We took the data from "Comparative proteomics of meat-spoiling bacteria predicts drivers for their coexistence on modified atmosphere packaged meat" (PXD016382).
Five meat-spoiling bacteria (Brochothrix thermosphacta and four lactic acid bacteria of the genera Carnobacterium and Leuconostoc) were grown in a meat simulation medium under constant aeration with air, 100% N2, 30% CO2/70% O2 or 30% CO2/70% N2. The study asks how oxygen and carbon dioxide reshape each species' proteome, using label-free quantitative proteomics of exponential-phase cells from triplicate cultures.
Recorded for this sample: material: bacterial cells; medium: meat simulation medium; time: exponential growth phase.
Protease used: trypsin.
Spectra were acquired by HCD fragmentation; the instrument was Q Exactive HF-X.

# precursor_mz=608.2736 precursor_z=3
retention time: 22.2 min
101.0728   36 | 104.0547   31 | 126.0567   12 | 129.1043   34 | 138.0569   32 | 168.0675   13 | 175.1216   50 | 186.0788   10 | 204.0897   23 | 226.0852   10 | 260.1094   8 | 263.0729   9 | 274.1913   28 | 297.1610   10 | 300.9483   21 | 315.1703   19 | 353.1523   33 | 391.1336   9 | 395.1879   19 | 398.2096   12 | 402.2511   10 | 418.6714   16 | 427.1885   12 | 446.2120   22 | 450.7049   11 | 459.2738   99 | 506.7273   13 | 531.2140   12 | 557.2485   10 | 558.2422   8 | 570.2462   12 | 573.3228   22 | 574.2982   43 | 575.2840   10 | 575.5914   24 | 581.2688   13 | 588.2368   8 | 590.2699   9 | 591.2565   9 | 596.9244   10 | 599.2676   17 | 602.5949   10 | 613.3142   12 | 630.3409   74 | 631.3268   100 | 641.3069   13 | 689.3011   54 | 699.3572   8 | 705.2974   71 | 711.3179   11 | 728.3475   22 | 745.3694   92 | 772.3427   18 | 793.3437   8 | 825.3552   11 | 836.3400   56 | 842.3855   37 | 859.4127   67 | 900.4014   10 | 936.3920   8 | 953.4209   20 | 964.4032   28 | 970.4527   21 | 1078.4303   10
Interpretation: KGEM[+15.9949]QDMQNNGN[+0.9840]GQVR (55%); or KGEMQDM[+15.9949]QNNGN[+0.9840]GQVR (25%); or KGEMQDM[+15.9949]QNN[+0.9840]GNGQVR (15%)
The site of the modification is ambiguous.
Measured neutral mass: 1821.799 Da
Ions assigned, assuming the first:
101.0728 immonium Q
104.0547 immonium M
175.1216 y1
260.1094 internal-MQ
274.1913 y2
297.1610 b3-H2O
315.1703 b3
353.1523 b6++
391.1336 internal-M[+15.9949]QD
398.2096 b4-CH4SO
402.2511 y3
418.6714 b7++
459.2738 y4
531.2140 b9-NH3++
574.2982 y5
588.2368 b10-NH3++
590.2699 b5
602.5949 precursor-NH3+++
631.3268 y6
705.2974 b6
728.3475 y7-NH3
745.3694 y7
772.3427 b7-CH4SO
836.3400 b7
842.3855 y8-NH3
859.4127 y8
900.4014 b8-CH4SO
964.4032 b8
970.4527 y9-NH3